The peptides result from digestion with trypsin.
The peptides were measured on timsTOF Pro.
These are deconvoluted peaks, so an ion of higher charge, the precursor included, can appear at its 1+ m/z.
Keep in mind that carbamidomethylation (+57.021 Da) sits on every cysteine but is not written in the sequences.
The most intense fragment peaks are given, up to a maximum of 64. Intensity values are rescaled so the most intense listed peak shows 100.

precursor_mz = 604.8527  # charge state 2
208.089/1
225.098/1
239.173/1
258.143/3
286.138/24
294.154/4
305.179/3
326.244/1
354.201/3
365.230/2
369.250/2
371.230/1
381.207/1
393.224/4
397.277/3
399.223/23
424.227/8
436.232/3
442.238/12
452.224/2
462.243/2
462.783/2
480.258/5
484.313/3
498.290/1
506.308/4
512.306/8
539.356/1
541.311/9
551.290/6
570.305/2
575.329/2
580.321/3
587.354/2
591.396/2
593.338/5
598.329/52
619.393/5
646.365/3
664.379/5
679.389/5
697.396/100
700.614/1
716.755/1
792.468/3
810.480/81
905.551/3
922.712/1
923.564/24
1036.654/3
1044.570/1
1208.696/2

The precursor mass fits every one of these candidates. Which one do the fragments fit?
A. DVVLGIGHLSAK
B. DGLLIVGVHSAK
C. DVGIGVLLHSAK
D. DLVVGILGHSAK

Selected: B, DGLLIVGVHSAK. Tally of matched b and y ions: 1 for A, 11 for B, 2 for C and 2 for D.

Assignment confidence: 99%
Ion assignments: 225.098: internal HS, 258.143: a3, 286.138: b3, 294.154: internal GVH, 305.179: y3, 326.244: internal LIV, 369.250: internal IVGV, 371.230: a4, 381.207: b4-H2O, 393.224: internal VGVH, 397.277: internal GLLI, 399.223: b4, 424.227: y4-H2O, 442.238: y4, 484.313: a5, 512.306: b5, 541.311: y5, 580.321: y6-H2O, 598.329: y6, 679.389: y7-H2O, 697.396: y7, 792.468: y8-H2O, 810.480: y8, 905.551: y9-H2O, 923.564: y9, 1036.654: y10, 1044.570: b11-H2O, 1208.696: p